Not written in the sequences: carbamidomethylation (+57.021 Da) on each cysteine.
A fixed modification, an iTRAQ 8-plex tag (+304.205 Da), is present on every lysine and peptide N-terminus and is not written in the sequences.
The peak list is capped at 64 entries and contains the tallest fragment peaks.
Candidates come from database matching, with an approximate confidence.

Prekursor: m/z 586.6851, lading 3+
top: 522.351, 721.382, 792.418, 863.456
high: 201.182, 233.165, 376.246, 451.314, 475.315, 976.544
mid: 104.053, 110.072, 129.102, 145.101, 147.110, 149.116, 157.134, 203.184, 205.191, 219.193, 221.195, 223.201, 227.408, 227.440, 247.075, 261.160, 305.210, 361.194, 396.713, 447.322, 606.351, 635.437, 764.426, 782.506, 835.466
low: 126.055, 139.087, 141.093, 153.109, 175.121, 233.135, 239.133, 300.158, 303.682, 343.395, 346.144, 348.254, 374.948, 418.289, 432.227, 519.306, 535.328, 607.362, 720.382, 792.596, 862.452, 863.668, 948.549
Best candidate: AVMDAAIFLAK
Conf.: almost certain
Modified residues: only the fixed ones
Error: -2.1 ppm
Share of listed intensity explained: 71%
Bonds covered: 10 of 10
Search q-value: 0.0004
Observed mass: 1757.033 Da
Order taken from the database: none
Labelled peaks:
451.314	y1
522.351	y2
635.437	y3
782.506	y4
376.246	b1
475.315	b2
606.351	b3
721.382	b4
792.418	b5
863.456	b6
976.544	b7
348.254	a1
447.322	a2
764.426	a5
835.466	a6
948.549	a7
233.165	internal IF-28
247.075	internal MD
261.160	internal IF
346.144	internal VMD
104.053	immonium M
305.210	whole tag

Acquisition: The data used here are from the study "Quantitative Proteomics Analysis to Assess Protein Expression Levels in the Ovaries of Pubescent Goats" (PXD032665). The specimen is from Capra hircus. Proteins were subjected to digestion with trypsin. Instrument of acquisition: Q Exactive HF.